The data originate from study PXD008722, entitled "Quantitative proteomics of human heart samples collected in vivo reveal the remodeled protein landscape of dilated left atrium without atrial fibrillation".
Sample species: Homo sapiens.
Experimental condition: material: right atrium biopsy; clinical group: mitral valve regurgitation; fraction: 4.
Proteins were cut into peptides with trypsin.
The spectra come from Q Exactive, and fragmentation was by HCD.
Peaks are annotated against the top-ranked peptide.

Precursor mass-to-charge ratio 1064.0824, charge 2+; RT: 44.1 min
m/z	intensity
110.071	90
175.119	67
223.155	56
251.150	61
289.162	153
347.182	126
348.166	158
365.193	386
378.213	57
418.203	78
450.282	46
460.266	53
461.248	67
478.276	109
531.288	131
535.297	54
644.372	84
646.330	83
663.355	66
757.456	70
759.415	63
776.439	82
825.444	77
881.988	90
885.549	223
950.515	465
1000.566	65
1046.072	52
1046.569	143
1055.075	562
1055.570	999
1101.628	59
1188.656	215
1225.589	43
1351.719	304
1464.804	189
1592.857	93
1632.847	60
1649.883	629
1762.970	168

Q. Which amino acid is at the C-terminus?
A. Arginine, symbol R.

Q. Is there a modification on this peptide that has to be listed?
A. No modification to report.

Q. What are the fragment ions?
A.
imm(H): 110.071
y1: 175.119
int. HI-CO: 223.155
int. HI: 251.150
y2: 289.162
b3-H2O: 347.182
b3-NH3: 348.166
b3: 365.193
y3: 418.203
a4: 450.282
b4-H2O: 460.266
b4-NH3: 461.248
b4: 478.276
y4: 531.288
b5: 535.297
y5: 644.372
b6-NH3: 646.330
b6: 663.355
y6: 757.456
b7-NH3: 759.415
b7: 776.439
y14 2+: 825.444
y15 2+: 881.988
y7: 885.549
y16 2+: 950.515
precursor-H2O 2+: 1055.075
precursor-NH3 2+: 1055.570
y9: 1101.628
y10: 1188.656
b11-NH3: 1225.589
y11: 1351.719
y12: 1464.804
y13: 1592.857
y14-NH3: 1632.847
y14: 1649.883
y15: 1762.970

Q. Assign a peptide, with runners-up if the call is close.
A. QVHIGQLYSTDKLIIENR (very strong)

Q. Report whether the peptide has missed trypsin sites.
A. Count: 1. Location: after K12.